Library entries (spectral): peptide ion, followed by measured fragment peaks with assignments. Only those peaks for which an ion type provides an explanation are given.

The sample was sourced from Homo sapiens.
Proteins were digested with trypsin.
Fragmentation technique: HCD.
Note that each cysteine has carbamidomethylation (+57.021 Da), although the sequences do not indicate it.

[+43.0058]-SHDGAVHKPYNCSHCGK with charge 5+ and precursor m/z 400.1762
-----
(147.113 102) <y1>
(173.056 63) <internal DG>
(204.135 168) <y2>
(225.099 301) <internal SH>
(237.134 137) <internal VH>
(253.094 108) <internal HD>
(266.162 182) <internal HK>
(364.165 601) <y3>
(374.168 447) <b7++>
(374.648 467) <y6++>
(383.131 160) <b3>
(396.773 292) <parent-NH3^5>
(396.974 321) <parent-NH3^5 isotope>
(440.152 616) <b4>
(463.207 999) <y11+++>
(496.224 91) <y12+++>
(501.224 311) <y4>
(511.188 752) <b5>
(513.202 97) <y8++>
(561.724 654) <y9++>
(588.257 317) <y5>
(617.263 114) <y10-NH3++>
(625.777 103) <y10++>
(626.278 114) <y10++ isotope>
(748.290 170) <y6>
(862.341 162) <y7>
(1122.451 126) <y9>
-----
Estimated confidence: very high, 99%

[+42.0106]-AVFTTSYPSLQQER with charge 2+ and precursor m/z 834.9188
-----
(120.082 321) <immonium F>
(175.120 63) <y1>
(185.092 79) <internal PS>
(201.125 149) <internal SL>
(213.124 302) <b2>
(219.150 27) <internal VF-CO>
(231.114 70) <internal FT-H2O>
(247.144 28) <internal VF>
(249.125 113) <internal FT>
(304.165 63) <y2>
(330.182 76) <internal VFT-H2O>
(332.199 92) <a3>
(348.195 72) <internal VFT>
(360.193 311) <b3>
(432.220 30) <y3>
(443.230 159) <b4-H2O>
(461.242 267) <b4>
(544.278 95) <b5-H2O>
(560.285 65) <y4>
(631.313 37) <b6-H2O>
(673.366 23) <y5>
(760.401 31) <y6>
(840.420 26) <y7-NH3>
(857.452 999) <y7>
(1020.511 181) <y8>
(1107.542 128) <y9>
(1208.589 90) <y10>
-----
Estimated confidence: very high, 99%